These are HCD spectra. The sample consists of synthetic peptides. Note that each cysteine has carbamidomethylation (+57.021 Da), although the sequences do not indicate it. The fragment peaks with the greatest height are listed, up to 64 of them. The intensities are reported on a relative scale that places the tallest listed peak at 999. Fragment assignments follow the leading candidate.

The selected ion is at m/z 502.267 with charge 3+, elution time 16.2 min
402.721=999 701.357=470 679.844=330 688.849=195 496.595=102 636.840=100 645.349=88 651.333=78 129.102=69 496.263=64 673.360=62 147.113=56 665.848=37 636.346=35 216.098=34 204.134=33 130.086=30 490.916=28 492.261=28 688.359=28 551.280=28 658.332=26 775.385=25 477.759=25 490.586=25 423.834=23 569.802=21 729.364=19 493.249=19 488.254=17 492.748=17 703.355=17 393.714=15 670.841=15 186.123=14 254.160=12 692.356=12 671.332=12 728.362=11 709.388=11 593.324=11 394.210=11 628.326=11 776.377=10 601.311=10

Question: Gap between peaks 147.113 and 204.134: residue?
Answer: Delta = 57.021; match: glycine (G) (residue mass 57.021).

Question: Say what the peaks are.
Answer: 147.113 -> y1 +K; 204.134 -> y2 +G; 551.280 -> y5 +PSY; 402.721 -> y7^2 +PR; 645.349 -> y11^2; 216.098 -> b2 +SQ; 701.357 -> b6; 477.759 -> b8^2 +PR; 569.802 -> b10^2 +PS; 651.333 -> b11^2 +Y; 679.844 -> b12^2 +G; 129.102 -> y1-H2O; 130.086 -> y1-NH3; 186.123 -> y2-H2O; 393.714 -> y7-H2O^2; 394.210 -> y7-NH3^2; 593.324 -> y10-NH3^2; 636.346 -> y11-H2O^2; 636.840 -> y11-NH3^2; 670.841 -> b12-H2O^2; 671.332 -> b12-NH3^2; 673.360 -> a6; 496.263 -> precursor-H2O^3; 496.595 -> precursor-NH3^3; 254.160 -> PR internal; 601.311 -> PRPSY internal; 658.332 -> PRPSYG internal

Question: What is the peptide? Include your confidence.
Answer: SQSLREPRPSYGK
Reliability: highly likely, 95%
Also possible: -

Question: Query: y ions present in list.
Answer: y1, y2, y5, y7 and y11.

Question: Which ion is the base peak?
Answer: At m/z 402.721: y7^2, corresponding to the last 7 residues (PRPSYGK), charge 2+.

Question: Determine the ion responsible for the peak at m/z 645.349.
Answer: The signal at m/z 645.349 is annotated y11^2: the last 11 residues (SLREPRPSYGK), charge 2+.

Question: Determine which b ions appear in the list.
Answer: b2, b6, b8, b10, b11 and b12.